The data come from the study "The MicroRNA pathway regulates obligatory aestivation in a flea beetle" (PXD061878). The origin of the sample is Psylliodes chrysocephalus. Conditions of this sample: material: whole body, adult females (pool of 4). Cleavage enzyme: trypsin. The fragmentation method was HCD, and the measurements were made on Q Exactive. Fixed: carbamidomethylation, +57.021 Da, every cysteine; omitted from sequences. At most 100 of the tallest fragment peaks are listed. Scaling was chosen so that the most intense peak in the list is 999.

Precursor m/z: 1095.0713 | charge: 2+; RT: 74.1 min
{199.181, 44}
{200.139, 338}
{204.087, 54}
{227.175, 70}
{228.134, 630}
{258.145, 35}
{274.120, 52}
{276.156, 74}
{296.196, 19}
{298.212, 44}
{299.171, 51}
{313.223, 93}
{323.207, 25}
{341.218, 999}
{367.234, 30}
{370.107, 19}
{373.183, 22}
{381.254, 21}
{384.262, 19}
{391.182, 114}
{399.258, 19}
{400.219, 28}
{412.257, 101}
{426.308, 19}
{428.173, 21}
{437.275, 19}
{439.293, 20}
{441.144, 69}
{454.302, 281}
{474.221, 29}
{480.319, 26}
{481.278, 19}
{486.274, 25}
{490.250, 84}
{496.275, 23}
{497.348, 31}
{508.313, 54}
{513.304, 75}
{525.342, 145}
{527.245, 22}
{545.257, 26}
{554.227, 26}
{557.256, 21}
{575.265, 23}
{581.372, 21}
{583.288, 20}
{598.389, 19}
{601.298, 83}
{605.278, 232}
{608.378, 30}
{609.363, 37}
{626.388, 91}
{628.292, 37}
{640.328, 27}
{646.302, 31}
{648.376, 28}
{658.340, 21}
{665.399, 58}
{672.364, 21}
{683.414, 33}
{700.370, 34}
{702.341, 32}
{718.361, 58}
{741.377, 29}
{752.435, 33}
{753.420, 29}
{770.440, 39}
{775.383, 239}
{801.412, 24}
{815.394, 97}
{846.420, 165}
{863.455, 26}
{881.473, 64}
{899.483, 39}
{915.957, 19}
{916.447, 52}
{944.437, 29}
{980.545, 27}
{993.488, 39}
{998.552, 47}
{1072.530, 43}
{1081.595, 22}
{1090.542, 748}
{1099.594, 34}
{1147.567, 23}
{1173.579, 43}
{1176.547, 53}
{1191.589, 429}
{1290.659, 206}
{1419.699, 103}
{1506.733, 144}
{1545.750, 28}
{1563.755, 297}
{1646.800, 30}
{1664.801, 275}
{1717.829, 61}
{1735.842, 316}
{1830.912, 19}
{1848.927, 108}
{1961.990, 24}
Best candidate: NILIATGSEVTPFAGIDVDEK
Confidence: 99%
Elemental formula: C97H157N23O34; Error: +0.8 ppm; Explained intensity: 85%; Bonds covered: 18 of 20; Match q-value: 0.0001; Protein match: Dihydrolipoyl dehydrogenase (PSYICH_LOCUS2886, A0A9P0G820); Species: Psylliodes chrysocephalus; Neutral mass: 2188.128 Da
Peak annotations: 199.181 = int(IL-CO) | 200.139 = a2 | 227.175 = int(IL) | 228.134 = b2 | 258.145 = y2-H2O | 276.156 = y2 | 298.212 = int(LIA) | 313.223 = a3 | 323.207 = b3-H2O | 341.218 = b3 | 391.182 = y3 | 399.258 = int(LIAT) | 426.308 = a4 | 437.275 = b4-NH3 | 454.302 = b4 | 486.274 = int(PFAGI) | 490.250 = y4 | 497.348 = a5 | 508.313 = b5-NH3 | 525.342 = b5 | 598.389 = a6 | 601.298 = int(PFAGID) | 605.278 = y5 | 608.378 = b6-H2O | 609.363 = b6-NH3 | 626.388 = b6 | 665.399 = b7-H2O | 683.414 = b7 | 718.361 = y6 | 752.435 = b8-H2O | 753.420 = b8-NH3 | 770.440 = b8 | 775.383 = y7 | 846.420 = y8 | 881.473 = b9-H2O | 899.483 = b9 | 915.957 = y18-H2O^2 | 916.447 = y18-NH3^2 | 980.545 = b10-H2O | 993.488 = y9 | 998.552 = b10 | 1072.530 = y10-H2O | 1081.595 = b11-H2O | 1090.542 = y10 | 1099.594 = b11 | 1173.579 = y11-H2O | 1191.589 = y11 | 1290.659 = y12 | 1419.699 = y13 | 1506.733 = y14 | 1545.750 = y15-H2O | 1563.755 = y15 | 1646.800 = y16-H2O | 1664.801 = y16 | 1717.829 = y17-H2O | 1735.842 = y17 | 1830.912 = y18-H2O | 1848.927 = y18 | 1961.990 = y19